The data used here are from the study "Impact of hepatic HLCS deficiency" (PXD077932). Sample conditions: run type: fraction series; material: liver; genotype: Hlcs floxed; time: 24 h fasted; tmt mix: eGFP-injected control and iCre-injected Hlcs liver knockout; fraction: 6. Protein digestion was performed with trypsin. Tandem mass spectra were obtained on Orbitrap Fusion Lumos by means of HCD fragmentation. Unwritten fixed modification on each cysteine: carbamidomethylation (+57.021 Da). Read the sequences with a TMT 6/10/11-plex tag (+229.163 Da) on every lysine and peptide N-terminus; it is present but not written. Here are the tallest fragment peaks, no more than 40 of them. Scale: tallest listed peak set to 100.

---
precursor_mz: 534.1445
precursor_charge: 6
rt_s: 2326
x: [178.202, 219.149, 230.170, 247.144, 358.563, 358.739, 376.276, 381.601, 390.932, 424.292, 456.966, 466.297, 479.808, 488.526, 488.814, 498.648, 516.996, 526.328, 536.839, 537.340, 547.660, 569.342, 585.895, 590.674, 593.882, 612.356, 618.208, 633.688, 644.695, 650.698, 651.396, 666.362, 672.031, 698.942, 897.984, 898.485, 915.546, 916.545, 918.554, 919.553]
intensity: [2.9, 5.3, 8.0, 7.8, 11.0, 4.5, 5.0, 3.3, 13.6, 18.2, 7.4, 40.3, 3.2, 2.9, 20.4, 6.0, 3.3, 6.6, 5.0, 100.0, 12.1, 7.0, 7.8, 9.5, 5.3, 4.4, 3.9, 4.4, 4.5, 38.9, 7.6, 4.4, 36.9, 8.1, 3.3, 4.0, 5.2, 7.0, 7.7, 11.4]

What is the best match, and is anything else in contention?
KEPKPEPM(+15.99)EEDLPENKK, probability 99%

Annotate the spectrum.
  376.28 y(1)
  424.29 y(3)^2
  488.81 y(4)^2
  537.34 y(5)^2
  358.56 y(5)^3
  593.88 y(6)^2
  651.40 y(7)^2
  358.74 b(2)^2
  585.90 b(4)^2
  390.93 b(4)^3
  698.94 b(6)^2
  466.30 b(6)^3
  498.65 b(7)^3
  547.66 b(8)^3
  590.67 b(9)^3
  633.69 b(10)^3
  672.03 b(11)^3
  479.81 y(4)-18^2
  618.21 internal-PM(+15.99)EED
  230.17 whole tag

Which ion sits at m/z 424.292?
m/z 424.292 is labelled y(3)^2, which refers to the last 3 residues (NKK), charge 2+.